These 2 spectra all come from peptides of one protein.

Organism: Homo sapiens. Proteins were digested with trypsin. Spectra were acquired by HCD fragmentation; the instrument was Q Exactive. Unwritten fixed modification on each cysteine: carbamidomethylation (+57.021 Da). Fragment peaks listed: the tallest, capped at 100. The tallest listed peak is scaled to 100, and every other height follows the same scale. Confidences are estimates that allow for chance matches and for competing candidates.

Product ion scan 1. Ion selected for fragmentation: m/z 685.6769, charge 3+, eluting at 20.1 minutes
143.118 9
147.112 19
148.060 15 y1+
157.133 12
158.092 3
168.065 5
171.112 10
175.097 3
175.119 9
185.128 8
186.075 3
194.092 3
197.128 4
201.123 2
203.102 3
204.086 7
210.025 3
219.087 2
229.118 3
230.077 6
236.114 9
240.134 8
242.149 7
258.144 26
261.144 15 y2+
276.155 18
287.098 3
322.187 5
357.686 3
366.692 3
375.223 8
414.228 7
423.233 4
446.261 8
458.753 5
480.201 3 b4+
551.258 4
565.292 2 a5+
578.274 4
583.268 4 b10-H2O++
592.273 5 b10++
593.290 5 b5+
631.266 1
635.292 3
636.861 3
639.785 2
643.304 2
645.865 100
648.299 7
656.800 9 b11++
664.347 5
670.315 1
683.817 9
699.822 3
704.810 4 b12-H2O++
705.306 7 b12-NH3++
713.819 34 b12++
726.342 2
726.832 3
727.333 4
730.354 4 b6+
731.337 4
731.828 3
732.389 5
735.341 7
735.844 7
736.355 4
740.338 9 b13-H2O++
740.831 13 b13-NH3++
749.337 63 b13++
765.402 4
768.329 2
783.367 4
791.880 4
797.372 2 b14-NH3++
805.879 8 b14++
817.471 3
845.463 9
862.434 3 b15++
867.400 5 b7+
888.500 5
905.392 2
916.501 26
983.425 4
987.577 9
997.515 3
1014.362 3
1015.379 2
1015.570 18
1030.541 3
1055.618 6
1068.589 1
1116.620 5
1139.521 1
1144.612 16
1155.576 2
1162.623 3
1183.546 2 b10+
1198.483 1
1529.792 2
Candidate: MPNHLHHSTQENAILAIE
Confidence: near certain
Runners-up: none close

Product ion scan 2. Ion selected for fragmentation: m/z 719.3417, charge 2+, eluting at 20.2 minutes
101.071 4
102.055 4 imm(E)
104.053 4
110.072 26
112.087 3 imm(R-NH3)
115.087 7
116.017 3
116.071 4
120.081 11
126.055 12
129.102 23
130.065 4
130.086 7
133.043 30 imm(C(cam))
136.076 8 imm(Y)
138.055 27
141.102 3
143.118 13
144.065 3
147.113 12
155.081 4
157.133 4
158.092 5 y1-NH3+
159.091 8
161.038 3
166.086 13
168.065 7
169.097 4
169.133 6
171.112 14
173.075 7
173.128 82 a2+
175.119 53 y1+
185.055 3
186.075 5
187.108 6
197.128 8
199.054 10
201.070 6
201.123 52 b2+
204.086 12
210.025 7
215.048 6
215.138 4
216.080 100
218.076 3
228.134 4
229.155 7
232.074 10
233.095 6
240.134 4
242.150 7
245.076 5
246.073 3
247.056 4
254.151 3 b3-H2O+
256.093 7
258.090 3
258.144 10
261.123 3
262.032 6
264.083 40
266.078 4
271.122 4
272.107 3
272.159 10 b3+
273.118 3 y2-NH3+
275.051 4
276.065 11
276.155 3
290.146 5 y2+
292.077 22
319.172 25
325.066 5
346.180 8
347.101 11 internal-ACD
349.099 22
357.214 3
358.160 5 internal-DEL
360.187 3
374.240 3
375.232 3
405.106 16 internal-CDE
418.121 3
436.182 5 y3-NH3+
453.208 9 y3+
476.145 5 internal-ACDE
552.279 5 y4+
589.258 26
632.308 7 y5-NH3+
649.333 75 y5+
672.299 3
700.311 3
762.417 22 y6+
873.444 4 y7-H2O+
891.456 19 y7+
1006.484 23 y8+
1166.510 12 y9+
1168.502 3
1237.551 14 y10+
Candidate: SLACDELPVYDR
Confidence: near certain
Runners-up: none close

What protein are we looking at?
Secreted frizzled-related protein 4 (SFRP4, Q6FHJ7).

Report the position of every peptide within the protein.
MPNHLHHSTQENAILAIE (42-59), SLACDELPVYDR (122-133).

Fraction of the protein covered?
They account for 30 of the protein's 346 residues (9%).